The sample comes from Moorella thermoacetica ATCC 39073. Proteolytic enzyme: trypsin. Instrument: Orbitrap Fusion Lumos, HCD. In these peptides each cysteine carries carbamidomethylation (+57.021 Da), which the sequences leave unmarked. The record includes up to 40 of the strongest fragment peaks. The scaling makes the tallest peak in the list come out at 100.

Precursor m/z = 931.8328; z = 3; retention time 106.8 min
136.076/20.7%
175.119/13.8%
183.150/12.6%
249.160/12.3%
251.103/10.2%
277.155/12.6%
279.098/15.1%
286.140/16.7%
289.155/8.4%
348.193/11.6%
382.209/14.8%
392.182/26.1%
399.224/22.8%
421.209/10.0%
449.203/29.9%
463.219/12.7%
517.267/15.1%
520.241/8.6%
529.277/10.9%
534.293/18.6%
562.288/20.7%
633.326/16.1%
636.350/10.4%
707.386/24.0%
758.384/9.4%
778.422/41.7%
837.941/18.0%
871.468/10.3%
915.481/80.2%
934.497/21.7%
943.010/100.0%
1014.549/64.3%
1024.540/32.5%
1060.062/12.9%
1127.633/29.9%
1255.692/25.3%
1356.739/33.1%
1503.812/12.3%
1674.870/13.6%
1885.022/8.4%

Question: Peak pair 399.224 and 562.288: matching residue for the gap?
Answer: Observed difference: 163.064. Matching residue: tyrosine (Y). Residue mass: 163.063.

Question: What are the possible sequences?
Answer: LGIDYIAYPLGNFTQIVHAANYALR
Chance of being right: 0.98

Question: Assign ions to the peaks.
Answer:
* 175.119 = y1
* 636.350 = y5
* 707.386 = y6
* 778.422 = y7
* 915.481 = y8
* 1014.549 = y9
* 1127.633 = y10
* 1255.692 = y11
* 1356.739 = y12
* 1503.812 = y13
* 1674.870 = y15
* 837.941 = y15(2+)
* 1885.022 = y17
* 943.010 = y17(2+)
* 1024.540 = y18(2+)
* 1060.062 = y19(2+)
* 399.224 = b4
* 562.288 = b5
* 934.497 = y17-17(2+)
* 534.293 = a5
* 249.160 = internal YI-28
* 251.103 = internal DY-28
* 277.155 = internal YI
* 279.098 = internal DY
* 286.140 = internal GID
* 348.193 = internal YIA
* 382.209 = internal PLGN
* 392.182 = internal IDY
* 449.203 = internal GIDY
* 463.219 = internal DYIA
* 529.277 = internal PLGNF
* 136.076 = imm(Y)

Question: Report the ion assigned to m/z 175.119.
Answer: The m/z 175.119 peak is y1, meaning the last residue (R), charge 1+.

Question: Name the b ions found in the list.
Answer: b4 and b5.

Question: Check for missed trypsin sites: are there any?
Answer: None present.